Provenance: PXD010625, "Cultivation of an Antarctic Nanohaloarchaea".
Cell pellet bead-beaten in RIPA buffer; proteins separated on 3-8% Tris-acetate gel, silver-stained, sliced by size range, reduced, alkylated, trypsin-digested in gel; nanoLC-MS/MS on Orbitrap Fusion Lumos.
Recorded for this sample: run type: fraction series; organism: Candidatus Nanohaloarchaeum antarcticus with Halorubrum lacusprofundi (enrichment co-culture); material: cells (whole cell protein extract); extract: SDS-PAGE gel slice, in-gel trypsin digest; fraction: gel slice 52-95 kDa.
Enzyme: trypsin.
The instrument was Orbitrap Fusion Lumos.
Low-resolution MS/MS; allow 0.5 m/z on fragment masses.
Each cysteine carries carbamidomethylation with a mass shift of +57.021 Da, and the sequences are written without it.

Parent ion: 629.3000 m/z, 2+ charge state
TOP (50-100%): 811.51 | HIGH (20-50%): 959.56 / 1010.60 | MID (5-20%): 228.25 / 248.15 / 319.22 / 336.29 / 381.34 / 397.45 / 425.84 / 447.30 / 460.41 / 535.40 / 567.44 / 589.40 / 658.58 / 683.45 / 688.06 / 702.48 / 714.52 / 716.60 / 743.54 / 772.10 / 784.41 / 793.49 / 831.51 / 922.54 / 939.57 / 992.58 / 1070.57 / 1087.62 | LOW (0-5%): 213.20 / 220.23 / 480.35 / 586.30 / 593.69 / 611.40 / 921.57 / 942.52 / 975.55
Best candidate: SCAQPFSVSFK
Confidence: 99%
Not ruled out: none
PTMs: only the fixed ones
Formula: C56H84N14O17S
Theoretical neutral mass: 1256.5860 Da
Precursor error: -0.4 ppm
Matched intensity: 53%
Bond coverage: 7 of 10
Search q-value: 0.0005
Order not fixed by the main ion series: S1-C2, S9-K11
Annotated peaks: 220.23 (a2); 248.15 (b2); 319.22 (b3); 381.34 (y3); 397.45 (y7-H2O++); 447.30 (b4); 480.35 (y4); 567.44 (y5); 714.52 (y6); 793.49 (y7-H2O); 811.51 (y7); 921.57 (y8-H2O); 922.54 (y8-NH3); 939.57 (y8); 992.58 (y9-H2O); 1010.60 (y9)